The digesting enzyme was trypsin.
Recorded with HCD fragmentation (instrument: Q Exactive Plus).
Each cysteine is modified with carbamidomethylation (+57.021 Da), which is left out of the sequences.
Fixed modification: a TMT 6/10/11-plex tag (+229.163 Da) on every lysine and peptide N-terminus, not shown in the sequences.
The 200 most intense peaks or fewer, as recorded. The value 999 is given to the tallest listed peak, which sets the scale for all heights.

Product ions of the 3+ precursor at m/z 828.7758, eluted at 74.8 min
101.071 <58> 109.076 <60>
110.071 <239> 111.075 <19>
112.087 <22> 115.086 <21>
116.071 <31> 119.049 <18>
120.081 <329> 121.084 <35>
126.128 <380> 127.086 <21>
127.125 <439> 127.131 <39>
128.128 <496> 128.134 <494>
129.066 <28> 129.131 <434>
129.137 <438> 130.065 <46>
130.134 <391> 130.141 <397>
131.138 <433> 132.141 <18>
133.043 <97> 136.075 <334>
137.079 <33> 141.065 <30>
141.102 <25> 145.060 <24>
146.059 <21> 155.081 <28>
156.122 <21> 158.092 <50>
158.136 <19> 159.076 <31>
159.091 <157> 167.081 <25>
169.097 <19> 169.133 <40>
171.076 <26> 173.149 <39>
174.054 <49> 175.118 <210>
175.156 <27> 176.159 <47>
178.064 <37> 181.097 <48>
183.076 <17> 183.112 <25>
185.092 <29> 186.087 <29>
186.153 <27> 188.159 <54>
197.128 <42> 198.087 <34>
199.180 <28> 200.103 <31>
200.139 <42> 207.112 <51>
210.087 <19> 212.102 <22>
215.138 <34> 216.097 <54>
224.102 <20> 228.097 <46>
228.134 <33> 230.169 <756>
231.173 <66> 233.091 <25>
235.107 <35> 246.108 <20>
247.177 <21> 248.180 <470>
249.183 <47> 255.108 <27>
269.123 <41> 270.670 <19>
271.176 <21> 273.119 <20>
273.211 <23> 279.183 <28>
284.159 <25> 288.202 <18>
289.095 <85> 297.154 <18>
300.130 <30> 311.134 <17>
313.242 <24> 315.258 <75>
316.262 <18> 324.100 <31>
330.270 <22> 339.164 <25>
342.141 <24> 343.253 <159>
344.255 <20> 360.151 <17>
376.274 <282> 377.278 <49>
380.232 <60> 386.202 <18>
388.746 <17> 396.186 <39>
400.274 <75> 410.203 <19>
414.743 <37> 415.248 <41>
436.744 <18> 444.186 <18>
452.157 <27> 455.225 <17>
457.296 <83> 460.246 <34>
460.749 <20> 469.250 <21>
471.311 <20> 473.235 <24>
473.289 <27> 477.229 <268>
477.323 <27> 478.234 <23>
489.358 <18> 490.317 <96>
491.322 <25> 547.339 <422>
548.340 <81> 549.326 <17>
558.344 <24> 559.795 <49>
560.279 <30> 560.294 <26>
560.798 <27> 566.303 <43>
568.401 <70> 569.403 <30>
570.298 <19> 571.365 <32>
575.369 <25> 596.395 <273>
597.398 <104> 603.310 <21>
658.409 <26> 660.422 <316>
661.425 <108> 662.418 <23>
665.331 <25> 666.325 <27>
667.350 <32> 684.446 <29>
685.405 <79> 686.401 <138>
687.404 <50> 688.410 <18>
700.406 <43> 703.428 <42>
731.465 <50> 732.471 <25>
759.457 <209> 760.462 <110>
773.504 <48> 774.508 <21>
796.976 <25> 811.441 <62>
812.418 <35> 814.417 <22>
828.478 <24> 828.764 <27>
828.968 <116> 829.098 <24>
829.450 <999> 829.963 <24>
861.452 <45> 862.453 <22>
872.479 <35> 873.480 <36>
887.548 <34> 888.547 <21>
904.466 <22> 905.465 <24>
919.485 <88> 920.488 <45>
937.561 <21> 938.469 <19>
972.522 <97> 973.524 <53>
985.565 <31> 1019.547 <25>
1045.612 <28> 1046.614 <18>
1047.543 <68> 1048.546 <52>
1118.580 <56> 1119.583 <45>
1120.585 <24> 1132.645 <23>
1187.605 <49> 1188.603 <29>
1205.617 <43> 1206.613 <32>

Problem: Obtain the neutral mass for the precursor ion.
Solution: Take the m/z, subtract 1.00728, multiply what remains by 3, and you get 2483.306 Da.

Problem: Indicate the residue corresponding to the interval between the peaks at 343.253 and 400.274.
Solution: Between the peaks lies a gap of 57.021, matching glycine (G), for which the residue mass is 57.021.

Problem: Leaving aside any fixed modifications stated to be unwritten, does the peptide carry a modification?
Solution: Negative.

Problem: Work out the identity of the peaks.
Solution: [(230.17, "cleaved tag"), (128.13, "reporter"), (128.13, "reporter"), (127.13, "reporter"), (129.14, "reporter"), (129.13, "reporter"), (131.14, "reporter"), (547.34, "y3"), (130.14, "reporter"), (130.13, "reporter"), (126.13, "reporter"), (136.08, "immonium Y"), (120.08, "immonium F"), (660.42, "y4"), (376.27, "y1"), (596.40, "b4"), (759.46, "b5"), (343.25, "b1"), (760.46, "b5 isotope"), (661.43, "y4 isotope"), (597.40, "b4 isotope"), (133.04, "immonium C(cam)"), (490.32, "y2"), (919.49, "b6"), (548.34, "y3 isotope"), (400.27, "b2"), (315.26, "a1"), (568.40, "a4"), (1047.54, "b7"), (231.17, "cleaved tag isotope"), (101.07, "immonium Q"), (1118.58, "b8"), (1048.55, "b7 isotope"), (731.47, "a5"), (1187.61, "b9-H2O"), (377.28, "y1 isotope"), (773.50, "y5"), (228.10, "int(SGT-H2O)"), (920.49, "b6 isotope"), (1119.58, "b8 isotope"), (1205.62, "b9"), (127.13, "reporter"), (121.08, "immonium F isotope"), (887.55, "y6"), (137.08, "immonium Y isotope"), (1206.61, "b9 isotope"), (569.40, "a4 isotope"), (1188.60, "b9-H2O isotope"), (1045.61, "y8"), (473.29, "y2-NH3"), (452.16, "int(YCQ)"), (255.11, "int(GTN-H2O)"), (732.47, "a5 isotope"), (491.32, "y2 isotope"), (1019.55, "a7"), (1120.59, "b8 2nd isotope"), (1132.65, "y9"), (774.51, "y5 isotope"), (888.55, "y6 isotope"), (246.11, "int(SGT)"), (273.12, "int(GTN)"), (344.26, "b1 isotope"), (316.26, "a1 isotope"), (386.20, "int(GTNI)"), (132.14, "reporter isotope"), (1046.61, "y8 isotope"), (360.15, "int(SGTN)")]

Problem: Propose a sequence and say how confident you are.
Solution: LGPVYCQASFSGTNIIGNK [very high]

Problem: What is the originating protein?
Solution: Glucocorticoid receptor (Nr3c1, P06537), residues 314 to 332.